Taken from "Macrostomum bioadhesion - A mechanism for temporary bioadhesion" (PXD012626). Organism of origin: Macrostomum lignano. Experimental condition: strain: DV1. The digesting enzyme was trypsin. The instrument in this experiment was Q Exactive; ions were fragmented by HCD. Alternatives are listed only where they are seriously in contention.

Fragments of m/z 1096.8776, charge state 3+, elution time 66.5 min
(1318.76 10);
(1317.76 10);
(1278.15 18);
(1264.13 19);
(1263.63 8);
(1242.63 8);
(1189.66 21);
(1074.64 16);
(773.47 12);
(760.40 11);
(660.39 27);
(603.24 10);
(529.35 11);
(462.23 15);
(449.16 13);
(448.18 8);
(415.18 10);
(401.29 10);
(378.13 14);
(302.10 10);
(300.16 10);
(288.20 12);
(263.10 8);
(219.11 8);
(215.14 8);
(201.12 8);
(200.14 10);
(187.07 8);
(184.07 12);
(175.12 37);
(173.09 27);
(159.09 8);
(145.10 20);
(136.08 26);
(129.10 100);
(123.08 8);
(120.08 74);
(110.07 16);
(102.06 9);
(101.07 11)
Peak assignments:
* 101.07 = imm. Q
* 102.06 = imm. E
* 120.08 = imm. F
* 136.08 = imm. Y
* 145.10 = a2
* 173.09 = b2
* 175.12 = y1
* 187.07 = internal DA
* 201.12 = internal LS
* 215.14 = internal TL
* 219.11 = internal AF
* 263.10 = internal FD
* 288.20 = y2
* 300.16 = internal DAI
* 302.10 = internal DDA
* 378.13 = internal FDD
* 401.29 = y3
* 415.18 = internal DDAI
* 449.16 = internal AFDD
* 529.35 = y4
* 603.24 = b6-H2O
* 660.39 = y5
* 773.47 = y6
* 1074.64 = y9
* 1189.66 = y10
* 1242.63 = y21^2+
* 1278.15 = y22^2+
* 1317.76 = y11
* 1318.76 = y11 isotope
What it could be:
  TAFDDAIAELDTLSEESYKDSTLIMQLLR (fairly high)
Explained intensity: 68%; Bonds covered: 12 of 28; Precursor neutral mass: 3287.611 Da; Residues whose order the peaks leave open: T1-A2, F3-I7, E9-Y18, S21-L23